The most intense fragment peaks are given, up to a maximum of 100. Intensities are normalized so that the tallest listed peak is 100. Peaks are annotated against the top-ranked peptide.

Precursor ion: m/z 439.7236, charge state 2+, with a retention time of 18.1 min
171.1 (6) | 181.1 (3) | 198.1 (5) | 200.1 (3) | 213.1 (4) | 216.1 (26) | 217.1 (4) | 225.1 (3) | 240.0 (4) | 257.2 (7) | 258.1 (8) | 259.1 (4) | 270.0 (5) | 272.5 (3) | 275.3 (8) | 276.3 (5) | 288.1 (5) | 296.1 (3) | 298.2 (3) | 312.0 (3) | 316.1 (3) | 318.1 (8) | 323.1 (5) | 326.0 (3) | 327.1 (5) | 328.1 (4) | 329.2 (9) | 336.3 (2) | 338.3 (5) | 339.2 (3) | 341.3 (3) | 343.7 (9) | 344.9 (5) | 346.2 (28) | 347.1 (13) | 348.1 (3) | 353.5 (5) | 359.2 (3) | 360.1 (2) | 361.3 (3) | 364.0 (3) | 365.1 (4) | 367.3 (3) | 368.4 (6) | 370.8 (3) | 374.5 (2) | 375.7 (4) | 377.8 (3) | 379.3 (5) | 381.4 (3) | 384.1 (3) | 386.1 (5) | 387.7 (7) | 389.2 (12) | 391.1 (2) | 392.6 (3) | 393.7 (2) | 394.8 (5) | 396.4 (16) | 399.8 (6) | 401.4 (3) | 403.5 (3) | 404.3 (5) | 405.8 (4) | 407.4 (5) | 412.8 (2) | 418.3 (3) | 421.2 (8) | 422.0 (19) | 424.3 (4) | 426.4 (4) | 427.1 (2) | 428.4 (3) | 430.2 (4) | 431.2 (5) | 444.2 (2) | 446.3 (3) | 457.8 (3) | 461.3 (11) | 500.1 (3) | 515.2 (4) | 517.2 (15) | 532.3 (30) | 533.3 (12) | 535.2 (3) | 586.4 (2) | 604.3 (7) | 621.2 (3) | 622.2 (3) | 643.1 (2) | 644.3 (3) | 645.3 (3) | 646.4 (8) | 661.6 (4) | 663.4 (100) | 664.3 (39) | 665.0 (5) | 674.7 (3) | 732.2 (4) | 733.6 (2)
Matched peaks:
275.3,y2 +QK
346.2,y3 +A
461.3,y4 +D
532.3,y5 +A
663.4,y6 +M
396.4,y7(2+) +K
216.1,b2 +SK
418.3,b4 +MA
533.3,b5 +D
604.3,b6 +A
198.1,b2-H2O
329.2,b3-H2O or y3-NH3
664.3,y6+i
Proposed peptide: SKMADAQK [secure]
PTMs: none | Neutral mass: 877.433 Da

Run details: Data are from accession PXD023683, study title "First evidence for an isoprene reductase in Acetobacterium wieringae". Recorded for this sample: organism: enrichment culture (Acetobacterium wieringae and Comamonas sp.); material: cells; medium: H2/bicarbonate minimal medium; treatment: isoprene; time: 10 days. Digestion: trypsin. Spectra were acquired by HCD fragmentation; the instrument was Orbitrap Fusion Lumos. Low-resolution MS/MS; allow 0.5 m/z on fragment masses.